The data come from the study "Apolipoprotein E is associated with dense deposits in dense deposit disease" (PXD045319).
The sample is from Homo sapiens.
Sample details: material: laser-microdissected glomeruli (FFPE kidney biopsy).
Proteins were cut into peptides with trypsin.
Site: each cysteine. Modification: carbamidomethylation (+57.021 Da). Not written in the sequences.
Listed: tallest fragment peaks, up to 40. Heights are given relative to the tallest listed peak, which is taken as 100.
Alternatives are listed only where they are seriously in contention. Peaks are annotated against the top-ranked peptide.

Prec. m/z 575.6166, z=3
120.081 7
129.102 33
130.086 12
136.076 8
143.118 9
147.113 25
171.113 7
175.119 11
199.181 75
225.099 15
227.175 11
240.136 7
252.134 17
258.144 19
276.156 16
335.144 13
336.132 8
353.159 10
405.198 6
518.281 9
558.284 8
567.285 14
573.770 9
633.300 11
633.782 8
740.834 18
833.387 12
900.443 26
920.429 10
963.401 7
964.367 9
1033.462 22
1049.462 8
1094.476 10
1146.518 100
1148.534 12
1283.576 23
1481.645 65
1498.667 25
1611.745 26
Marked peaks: 129.10 y1-H2O | 130.09 y1-NH3 | 147.11 y1 | 199.18 a2 | 225.10 int. SH | 227.18 b2 | 258.14 y2-H2O | 276.16 y2 | 335.14 int. QSH-H2O | 353.16 int. QSH | 405.20 y3 | 518.28 y4 | 573.77 y10++ | 633.30 y5 | 633.78 y11-NH3++ | 740.83 y13-H2O++ | 833.39 y7 | 920.43 y8 | 1049.46 y9 | 1146.52 y10 | 1283.58 y11 | 1481.65 y13-NH3 | 1498.67 y13 | 1611.75 y14
Putative IDs:
1) LIQSHPESAEDLQ[+0.9840]EK, probability 0.99
Modified residues: deamidation on Q13
Theoretical neutral mass: 1723.8265 Da
Error: +0.9 ppm
Bonds covered: 12 of 14
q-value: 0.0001
Protein's organism: Homo sapiens
Observed mass: 1723.828 Da
Stretches of unproven order: Q3-S4, A9-E10